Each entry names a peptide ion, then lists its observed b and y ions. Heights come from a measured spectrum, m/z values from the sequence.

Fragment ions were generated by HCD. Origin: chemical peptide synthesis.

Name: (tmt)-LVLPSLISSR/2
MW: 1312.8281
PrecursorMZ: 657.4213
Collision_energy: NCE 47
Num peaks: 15
175.12 42 y1
262.15 11 y2
343.25 100 b1
349.18 12 y3
442.32 79 b2
462.27 8 y4
555.41 63 b3
575.35 5 y5
652.46 3 b4
662.38 4 y6
739.49 27 b5
759.44 23 y7
852.58 5 b6
872.52 9 y8
971.59 9 y9

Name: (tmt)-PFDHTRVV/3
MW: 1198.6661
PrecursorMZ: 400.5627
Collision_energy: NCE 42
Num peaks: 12
118.09 7 y1
217.15 7 y2
306.18 4 y5^2
327.22 7 b1
363.70 9 y6^2
373.26 19 y3
414.22 4 b5^2
474.30 100 y4
589.32 72 b3
611.36 23 y5
726.39 8 y6
873.46 5 y7

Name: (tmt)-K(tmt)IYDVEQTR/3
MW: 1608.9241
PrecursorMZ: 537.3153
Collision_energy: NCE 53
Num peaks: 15
175.12 54 y1
276.17 12 y2
294.22 21 b1^2
350.76 10 b2^2
404.23 17 y3
489.80 100 b4^2
533.27 6 y4
539.34 4 b5^2
587.43 6 b1
632.34 31 y5
700.51 2 b2
747.36 4 y6
910.43 3 y7
978.60 4 b4
1023.51 2 y8

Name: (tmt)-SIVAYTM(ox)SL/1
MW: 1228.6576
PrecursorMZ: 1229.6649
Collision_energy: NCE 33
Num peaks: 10
317.20 21 b1
366.17 2 y3
430.29 53 b2
467.22 2 y4
529.35 79 b3
600.39 100 b4
763.46 57 b5
864.50 35 b6
1011.54 4 b7
1098.57 6 b8

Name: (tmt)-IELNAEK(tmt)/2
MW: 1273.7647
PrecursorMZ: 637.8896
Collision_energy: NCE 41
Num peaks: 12
343.25 32 b1
376.28 100 y1
472.30 53 b2
505.32 52 y2
576.36 18 y3
585.38 19 b3
690.40 18 y4
699.42 26 b4
770.46 18 b5
803.48 16 y5
899.50 15 b6
932.53 20 y6

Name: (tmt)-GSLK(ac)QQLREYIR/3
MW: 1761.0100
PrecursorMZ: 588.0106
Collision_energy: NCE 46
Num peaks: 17
175.12 100 y1
287.19 11 b1
288.20 11 y2
329.21 9 b4^2
374.22 49 b2
393.24 4 b5^2
451.27 27 y3
487.31 44 b3
580.31 20 y4
591.86 17 b8^2
656.38 11 b9^2
657.41 34 b4
737.91 5 b10^2
738.42 6 y11^2
785.47 14 b5
794.46 6 b11^2
913.53 5 b6